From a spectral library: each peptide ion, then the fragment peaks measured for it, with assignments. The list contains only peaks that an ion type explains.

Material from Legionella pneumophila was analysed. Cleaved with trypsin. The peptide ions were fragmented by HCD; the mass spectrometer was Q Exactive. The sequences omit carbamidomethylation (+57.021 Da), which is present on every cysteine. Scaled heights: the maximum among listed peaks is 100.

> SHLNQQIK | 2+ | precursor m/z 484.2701
101.07 ... 6 "imm Q"
110.07 ... 16 "imm H"
129.10 ... 17 "y1-H2O"
130.09 ... 14 "y1-NH3"
147.11 ... 23 "y1"
197.10 ... 19 "a2"
207.09 ... 7 "b2-H2O"
225.10 ... 100 "b2"
243.11 ... 3 "internal NQ"
251.15 ... 4 "internal HL"
257.12 ... 5 "internal QQ"
260.20 ... 8 "y2"
290.65 ... 5 "b5++"
320.17 ... 4 "b3-H2O"
338.18 ... 18 "b3"
356.19 ... 4 "internal LNQ"
371.17 ... 7 "internal NQQ"
371.23 ... 4 "y3-NH3"
388.26 ... 6 "y3"
440.75 ... 11 "y7++"
452.23 ... 5 "b4"
516.31 ... 4 "y4"
580.28 ... 8 "b5"
613.33 ... 5 "y5-NH3"
630.36 ... 27 "y5"
708.34 ... 15 "b6"
726.41 ... 3 "y6-NH3"
743.44 ... 60 "y6"
821.43 ... 5 "b7"
Confidence in the match: very strong

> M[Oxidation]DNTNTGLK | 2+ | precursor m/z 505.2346
129.10 ... 59 "y1-H2O"
130.09 ... 46 "y1-NH3"
147.11 ... 100 "y1"
199.07 ... 32 "b2-CH4SO"
260.20 ... 19 "y2"
263.07 ... 21 "b2"
313.11 ... 18 "b3-CH4SO"
317.22 ... 32 "y3"
418.27 ... 41 "y4"
473.24 ... 20 "precursor-CH4SO++"
515.28 ... 8 "y5-NH3"
532.31 ... 28 "y5"
633.36 ... 55 "y6"
730.37 ... 23 "y7-NH3"
747.40 ... 47 "y7"
862.43 ... 45 "y8"
Confidence in the match: very strong

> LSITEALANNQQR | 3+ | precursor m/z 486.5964
173.13 ... 44 "a2"
175.12 ... 46 "y1"
183.11 ... 26 "b2-H2O"
185.13 ... 18 "internal AL"
201.12 ... 100 "b2"
231.10 ... 23 "internal TE"
302.13 ... 34 "internal TEA"
303.18 ... 24 "y2"
431.24 ... 23 "y3"
545.28 ... 53 "y4"
597.32 ... 39 "b6-H2O"
615.33 ... 22 "b6"
642.30 ... 28 "y5-NH3"
659.32 ... 92 "y5"
713.33 ... 41 "y6-NH3"
730.36 ... 86 "y6"
Confidence in the match: very strong

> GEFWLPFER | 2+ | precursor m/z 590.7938
102.06 ... 3 "imm E"
120.08 ... 59 "imm F"
159.08 ... 9 "a2"
159.09 ... 21 "imm W"
175.12 ... 15 "y1"
187.07 ... 18 "b2"
272.18 ... 5 "internal WL-CO"
300.17 ... 3 "internal WL"
306.16 ... 13 "internal FW-CO"
334.14 ... 12 "b3"
334.16 ... 22 "internal FW"
492.22 ... 5 "a4"
520.22 ... 8 "b4"
531.26 ... 8 "y4-NH3"
548.28 ... 100 "y4"
661.37 ... 50 "y5"
847.45 ... 35 "y6"
994.52 ... 12 "y7"
Confidence in the match: very strong

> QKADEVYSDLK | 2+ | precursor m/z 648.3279
101.07 ... 7 "a1"
129.10 ... 100 "y1-H2O"
130.09 ... 23 "y1-NH3"
136.08 ... 22 "imm Y"
147.11 ... 48 "y1"
239.15 ... 51 "b2-H2O"
240.13 ... 46 "b2-NH3"
242.19 ... 7 "y2-H2O"
260.20 ... 89 "y2"
311.17 ... 15 "b3-NH3"
328.20 ... 9 "b3"
375.22 ... 9 "y3"
425.21 ... 10 "b4-H2O"
426.20 ... 22 "b4-NH3"
462.26 ... 24 "y4"
555.24 ... 8 "b5-NH3"
584.30 ... 9 "y10++"
625.32 ... 44 "y5"
639.32 ... 75 "precursor-H2O++"
654.31 ... 8 "b6-NH3"
724.39 ... 28 "y6"
853.43 ... 22 "y7"
968.46 ... 31 "y8"
1018.45 ... 27 "b9-H2O"
1039.49 ... 71 "y9"
Confidence in the match: very strong